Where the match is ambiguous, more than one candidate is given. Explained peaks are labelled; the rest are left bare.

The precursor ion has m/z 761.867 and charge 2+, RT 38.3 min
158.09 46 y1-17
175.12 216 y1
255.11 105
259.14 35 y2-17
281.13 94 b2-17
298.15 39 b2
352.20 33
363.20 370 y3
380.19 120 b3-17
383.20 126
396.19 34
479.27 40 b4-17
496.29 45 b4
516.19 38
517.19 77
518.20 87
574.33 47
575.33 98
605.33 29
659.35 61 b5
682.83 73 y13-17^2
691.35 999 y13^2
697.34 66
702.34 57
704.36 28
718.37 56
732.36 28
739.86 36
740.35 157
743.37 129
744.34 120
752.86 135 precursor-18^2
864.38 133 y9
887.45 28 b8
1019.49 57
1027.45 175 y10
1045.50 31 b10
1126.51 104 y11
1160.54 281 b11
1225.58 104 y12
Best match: [Delta:H(2)C(2)]-DRVVYGGNSADSTR
Est. probability: 85%
Other possibilities: none
Theoretical neutral mass: 1521.7172 Da | Intensity explained: 69% | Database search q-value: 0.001 | Observed mass: 1521.719 Da | Residues whose order the peaks leave open: G6-N8, S9-A10, S12-T13

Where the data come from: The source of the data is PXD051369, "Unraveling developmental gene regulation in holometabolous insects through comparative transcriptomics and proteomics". Sample source (organism): Bombyx mori. The sample: material: whole animal; time: pupa, day 3 post-pupation; stage: pupa. For digestion, trypsin was used. Fragmentation by HCD; spectra measured on Orbitrap Exploris 480.